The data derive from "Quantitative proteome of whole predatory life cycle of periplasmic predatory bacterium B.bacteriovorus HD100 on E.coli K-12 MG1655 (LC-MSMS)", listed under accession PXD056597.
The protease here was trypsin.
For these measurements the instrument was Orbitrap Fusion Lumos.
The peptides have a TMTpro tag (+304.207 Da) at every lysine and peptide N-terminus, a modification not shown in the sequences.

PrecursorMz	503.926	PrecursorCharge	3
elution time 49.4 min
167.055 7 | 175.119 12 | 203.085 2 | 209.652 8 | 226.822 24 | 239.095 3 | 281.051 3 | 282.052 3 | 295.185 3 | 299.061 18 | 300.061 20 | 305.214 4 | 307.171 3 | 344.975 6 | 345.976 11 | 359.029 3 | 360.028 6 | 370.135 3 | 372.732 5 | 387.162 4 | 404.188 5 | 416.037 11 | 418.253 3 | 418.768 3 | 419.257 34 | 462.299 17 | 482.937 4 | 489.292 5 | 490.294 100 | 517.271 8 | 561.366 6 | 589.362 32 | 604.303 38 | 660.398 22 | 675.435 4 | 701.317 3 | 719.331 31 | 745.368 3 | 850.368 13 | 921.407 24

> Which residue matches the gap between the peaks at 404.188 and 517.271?
Gap of 113.083 observed, consistent with residue mass 113.084 for leucine or isoleucine (L/I).

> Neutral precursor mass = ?
1508.756 Da = 3 × (m/z − 1.00728).

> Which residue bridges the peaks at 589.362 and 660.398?
Gap: 71.036 | Match: alanine (A) | Residue mass: 71.037

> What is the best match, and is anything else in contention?
1. NAVAMDSLNDR (confident)

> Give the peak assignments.
| m/z | ion |
|---|---|
| 175.119 | y1+ |
| 404.188 | y3+ |
| 517.271 | y4+ |
| 604.303 | y5+ |
| 719.331 | y6+ |
| 850.368 | y7+ |
| 921.407 | y8+ |
| 419.257 | b1+ |
| 490.294 | b2+ |
| 589.362 | b3+ |
| 660.398 | b4+ |
| 387.162 | y3-NH3+ |
| 701.317 | y6-H2O+ |
| 462.299 | a2+ |
| 561.366 | a3+ |
| 203.085 | int(AM) |
| 305.214 | whole tag |

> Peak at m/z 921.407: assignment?
It is y8+ at m/z 921.407: the last 8 residues (AMDSLNDR), charge 1+.

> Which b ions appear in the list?
b1, b2, b3 and b4.

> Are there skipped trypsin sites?
Missed cleavages: none.